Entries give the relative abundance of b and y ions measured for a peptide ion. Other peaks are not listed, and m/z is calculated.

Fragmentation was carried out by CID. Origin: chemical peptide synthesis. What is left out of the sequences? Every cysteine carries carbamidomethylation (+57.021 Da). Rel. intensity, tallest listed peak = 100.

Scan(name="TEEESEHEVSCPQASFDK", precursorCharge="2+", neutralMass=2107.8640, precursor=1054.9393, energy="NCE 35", peaks=[(360.140,2,"b3"),(409.208,8,"y3"),(489.183,3,"b4"),(496.240,27,"y4"),(520.229,1,"y9 2+"),(567.277,25,"y5"),(576.215,1,"b5"),(579.233,1,"b10 2+"),(634.285,1,"y11 2+"),(659.249,1,"b11 2+"),(695.336,4,"y6"),(702.814,11,"y12 2+"),(705.257,6,"b6"),(707.775,1,"b12 2+"),(767.336,1,"y13 2+"),(771.804,2,"b13 2+"),(792.389,100,"y7"),(807.323,10,"b14 2+"),(810.852,21,"y14 2+"),(842.316,33,"b7"),(875.373,23,"y15 2+"),(939.894,52,"y16 2+"),(952.419,31,"y8"),(971.359,82,"b8"),(981.887,11,"b17 2+"),(1004.415,4,"y17 2+"),(1039.451,99,"y9"),(1070.427,71,"b9"),(1138.520,65,"y10"),(1157.459,24,"b10"),(1267.562,51,"y11"),(1317.490,54,"b11"),(1404.621,56,"y12"),(1414.543,3,"b12"),(1533.664,8,"y13"),(1542.601,25,"b13"),(1613.638,30,"b14"),(1620.696,10,"y14"),(1700.670,9,"b15"),(1749.738,2,"y15"),(1847.739,6,"b16"),(1878.781,1,"y16"),(1962.766,9,"b17")])

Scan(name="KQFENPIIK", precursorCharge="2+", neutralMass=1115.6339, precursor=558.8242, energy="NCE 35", peaks=[(257.161,6,"b2"),(260.197,19,"y2"),(292.692,1,"y5 2+"),(324.161,2,"b5 2+"),(372.687,8,"b6 2+"),(373.281,1,"y3"),(404.229,4,"b3"),(429.229,5,"b7 2+"),(430.747,1,"y7 2+"),(470.334,27,"y4"),(485.771,50,"b8 2+"),(494.777,13,"y8 2+"),(533.272,13,"b4"),(584.377,24,"y5"),(647.315,17,"b5"),(713.419,23,"y6"),(744.367,1,"b6"),(857.452,36,"b7"),(860.488,100,"y7"),(970.536,46,"b8"),(988.546,91,"y8")])

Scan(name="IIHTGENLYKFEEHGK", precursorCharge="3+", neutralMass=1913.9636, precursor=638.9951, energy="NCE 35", peaks=[(204.134,1,"y2"),(227.175,3,"b2"),(233.145,1,"b4 2+"),(326.177,1,"b6 2+"),(341.193,4,"y3"),(364.234,12,"b3"),(373.677,2,"y6 2+"),(383.198,1,"b7 2+"),(437.725,4,"y7 2+"),(439.740,1,"b8 2+"),(465.282,4,"b4"),(470.236,4,"y4"),(519.256,3,"y8 2+"),(521.272,3,"b9 2+"),(522.303,1,"b5"),(575.798,2,"y9 2+"),(585.319,2,"b10 2+"),(599.278,3,"y5"),(632.820,17,"y10 2+"),(651.346,2,"b6"),(658.854,1,"b11 2+"),(697.341,2,"y11 2+"),(723.375,3,"b12 2+"),(725.852,25,"y12 2+"),(746.347,14,"y6"),(765.389,2,"b7"),(776.376,66,"y13 2+"),(787.896,4,"b13 2+"),(844.905,100,"y14 2+"),(856.426,6,"b14 2+"),(874.442,6,"y7"),(878.473,4,"b8"),(884.936,5,"b15 2+"),(901.447,1,"y15 2+"),(1037.505,2,"y8"),(1041.536,6,"b9"),(1150.589,1,"y9"),(1169.631,1,"b10"),(1264.632,1,"y10"),(1450.696,1,"y12"),(1574.785,1,"b13")])

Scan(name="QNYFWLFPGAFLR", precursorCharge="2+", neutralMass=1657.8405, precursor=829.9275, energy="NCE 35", peaks=[(243.109,8,"b2"),(288.203,1,"y2"),(406.172,5,"b3"),(435.271,4,"y3"),(460.771,3,"y8 2+"),(506.309,3,"y4"),(553.241,9,"b4"),(563.330,2,"y5"),(627.345,3,"y10 2+"),(660.383,100,"y6"),(739.320,10,"b5"),(807.451,80,"y7"),(852.404,12,"b6"),(920.535,48,"y8"),(999.472,13,"b7"),(1096.525,1,"b8"),(1106.615,28,"y9"),(1153.547,1,"b9"),(1224.584,2,"b10"),(1253.683,14,"y10"),(1416.746,11,"y11"),(1484.736,3,"b12")])

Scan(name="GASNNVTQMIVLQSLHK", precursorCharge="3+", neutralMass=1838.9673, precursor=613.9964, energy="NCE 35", peaks=[(199.132,1,"y3 2+"),(216.098,1,"b3"),(284.172,1,"y2"),(306.677,1,"y5 2+"),(330.141,1,"b4"),(363.219,1,"y6 2+"),(397.256,2,"y3"),(412.753,2,"y7 2+"),(444.184,2,"b5"),(469.295,1,"y8 2+"),(484.288,2,"y4"),(534.815,3,"y9 2+"),(543.252,4,"b6"),(598.845,8,"y10 2+"),(612.346,1,"y5"),(644.300,1,"b7"),(649.368,100,"y11 2+"),(698.903,58,"y12 2+"),(725.430,5,"y6"),(755.924,55,"y13 2+"),(772.358,1,"b8"),(812.946,50,"y14 2+"),(824.499,7,"y7"),(856.462,100,"y15 2+"),(903.399,1,"b9"),(937.583,1,"y8"),(1016.483,1,"b10"),(1068.623,1,"y9"),(1115.551,1,"b11"),(1196.682,1,"y10"),(1228.635,1,"b12"),(1297.730,1,"y11"),(1396.798,1,"y12"),(1556.810,1,"b15")])

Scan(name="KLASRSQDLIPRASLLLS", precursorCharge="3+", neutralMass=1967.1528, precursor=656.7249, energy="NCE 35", peaks=[(219.134,3,"y2"),(242.186,1,"b2"),(313.223,1,"b3"),(322.198,1,"b6 2+"),(332.218,1,"y3"),(380.240,1,"y7 2+"),(386.227,1,"b7 2+"),(400.255,1,"b4"),(428.766,1,"y8 2+"),(443.741,4,"b8 2+"),(445.302,1,"y4"),(485.308,1,"y9 2+"),(500.283,4,"b9 2+"),(532.334,2,"y5"),(541.850,1,"y10 2+"),(556.825,17,"b10 2+"),(599.364,1,"y11 2+"),(603.371,1,"y6"),(643.389,3,"b6"),(663.393,1,"y12 2+"),(683.402,1,"b12 2+"),(706.909,1,"y13 2+"),(718.920,1,"b13 2+"),(759.472,1,"y7"),(762.436,1,"b14 2+"),(771.447,1,"b7"),(818.978,9,"b15 2+"),(828.476,5,"y15 2+"),(856.525,10,"y8"),(863.994,30,"y16 2+"),(875.520,100,"b16 2+"),(886.474,2,"b8"),(920.536,46,"y17 2+"),(932.062,26,"b17 2+"),(969.609,2,"y9"),(999.558,1,"b9"),(1082.693,1,"y10"),(1112.642,1,"b10"),(1197.720,1,"y11"),(1365.796,1,"b12"),(1412.811,1,"y13")])

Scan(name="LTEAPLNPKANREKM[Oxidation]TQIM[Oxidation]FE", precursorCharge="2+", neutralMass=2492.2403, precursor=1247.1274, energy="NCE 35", peaks=[(442.164,2,"y3"),(555.248,4,"y4"),(575.317,1,"b11 2+"),(625.356,5,"b6"),(653.367,2,"b12 2+"),(683.307,3,"y5"),(739.398,24,"b7"),(765.358,1,"y12 2+"),(781.936,3,"b14 2+"),(784.355,3,"y6"),(829.405,8,"y13 2+"),(836.451,3,"b8"),(855.454,13,"b15 2+"),(877.932,5,"y14 2+"),(931.390,15,"y7"),(934.953,19,"y15 2+"),(964.546,8,"b9"),(970.007,26,"b17 2+"),(991.495,3,"y16 2+"),(1026.549,100,"b18 2+"),(1035.583,41,"b10"),(1040.022,63,"y17 2+"),(1059.485,24,"y8"),(1075.540,98,"y18 2+"),(1100.067,50,"b19 2+"),(1140.062,17,"y19 2+"),(1149.626,17,"b11"),(1173.601,95,"b20 2+"),(1188.527,6,"y9"),(1190.585,4,"y20 2+")])

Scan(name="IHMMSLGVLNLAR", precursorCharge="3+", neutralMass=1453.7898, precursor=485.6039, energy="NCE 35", peaks=[(175.119,8,"y1"),(180.124,1,"y3 2+"),(237.145,10,"y4 2+"),(246.156,22,"y2"),(251.150,2,"b2"),(257.119,1,"b4 2+"),(293.687,40,"y5 2+"),(300.635,2,"b5 2+"),(343.221,12,"y6 2+"),(357.177,11,"b6 2+"),(359.240,24,"y3"),(371.732,24,"y7 2+"),(382.191,4,"b3"),(385.688,13,"b7 2+"),(428.274,9,"y8 2+"),(435.222,77,"b8 2+"),(471.790,11,"y9 2+"),(473.283,100,"y4"),(491.764,10,"b9 2+"),(513.231,9,"b4"),(537.310,3,"y10 2+"),(548.786,26,"b10 2+"),(586.367,62,"y5"),(602.831,10,"y11 2+"),(605.328,29,"b11 2+"),(640.846,8,"b12 2+"),(685.436,9,"y6"),(713.347,6,"b6"),(742.457,8,"y7"),(770.369,29,"b7"),(855.541,1,"y8"),(869.437,49,"b8"),(942.573,1,"y9"),(982.521,1,"b9"),(1096.564,1,"b10")])

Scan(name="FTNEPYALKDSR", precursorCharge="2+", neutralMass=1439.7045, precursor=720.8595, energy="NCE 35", peaks=[(249.123,2,"b2"),(262.151,44,"y2"),(345.201,5,"y6 2+"),(363.166,3,"b3"),(377.178,6,"y3"),(426.732,1,"y7 2+"),(475.259,13,"y8 2+"),(492.209,12,"b4"),(505.273,9,"y4"),(532.774,1,"b9 2+"),(539.780,2,"y9 2+"),(589.262,1,"b5"),(590.288,1,"b10 2+"),(596.801,21,"y10 2+"),(618.357,8,"y5"),(647.325,6,"y11 2+"),(689.394,10,"y6"),(752.325,1,"b6"),(823.362,3,"b7"),(852.457,5,"y7"),(936.446,5,"b8"),(949.510,100,"y8"),(1064.541,1,"b9"),(1078.553,8,"y9"),(1179.568,69,"b10"),(1192.596,7,"y10"),(1266.600,1,"b11"),(1293.643,1,"y11")])

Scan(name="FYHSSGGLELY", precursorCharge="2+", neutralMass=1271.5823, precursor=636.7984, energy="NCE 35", peaks=[(182.081,3,"y1"),(295.165,14,"y2"),(311.139,1,"b2"),(340.145,1,"b6 2+"),(424.208,2,"y3"),(425.198,4,"b8 2+"),(448.198,2,"b3"),(481.733,4,"y9 2+"),(489.719,19,"b9 2+"),(537.292,18,"y4"),(546.261,100,"b10 2+"),(563.264,1,"y10 2+"),(594.313,1,"y5"),(622.262,2,"b5"),(651.335,1,"y6"),(679.283,1,"b6"),(736.305,2,"b7"),(738.367,1,"y7"),(825.399,1,"y8"),(849.389,12,"b8"),(962.458,2,"y9"),(978.432,42,"b9"),(1091.516,23,"b10"),(1125.521,1,"y10")])

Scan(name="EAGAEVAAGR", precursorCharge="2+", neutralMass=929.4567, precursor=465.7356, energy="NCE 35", peaks=[(175.119,2,"y1"),(201.087,3,"b2"),(232.140,26,"y2"),(237.145,1,"y5 2+"),(258.108,5,"b3"),(303.178,38,"y3"),(329.146,6,"b4"),(337.185,1,"y7 2+"),(365.696,7,"y8 2+"),(374.215,100,"y4"),(401.214,2,"y9 2+"),(458.188,5,"b5"),(473.283,58,"y5"),(557.257,7,"b6"),(602.326,37,"y6"),(628.294,5,"b7"),(673.363,2,"y7"),(699.331,4,"b8"),(730.384,12,"y8"),(756.352,1,"b9")])

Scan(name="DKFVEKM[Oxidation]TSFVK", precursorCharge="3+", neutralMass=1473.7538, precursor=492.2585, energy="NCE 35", peaks=[(147.113,6,"y1"),(196.102,1,"b3 2+"),(197.128,1,"y3 2+"),(244.129,10,"b2"),(246.181,3,"y2"),(310.158,3,"b5 2+"),(364.686,6,"y6 2+"),(374.205,6,"b6 2+"),(391.198,13,"b3"),(393.250,6,"y3"),(428.733,16,"y7 2+"),(480.282,32,"y4"),(493.255,1,"y8 2+"),(498.247,1,"b8 2+"),(541.763,3,"b9 2+"),(542.789,49,"y9 2+"),(581.329,21,"y5"),(615.297,8,"b10 2+"),(616.323,100,"y10 2+"),(619.309,14,"b5"),(664.831,17,"b11 2+"),(680.371,2,"y11 2+"),(728.365,16,"y6"),(747.404,10,"b6"),(856.460,7,"y7"),(894.439,1,"b7"),(985.502,3,"y8"),(995.487,1,"b8"),(1082.519,1,"b9"),(1084.571,1,"y9"),(1231.639,1,"y10")])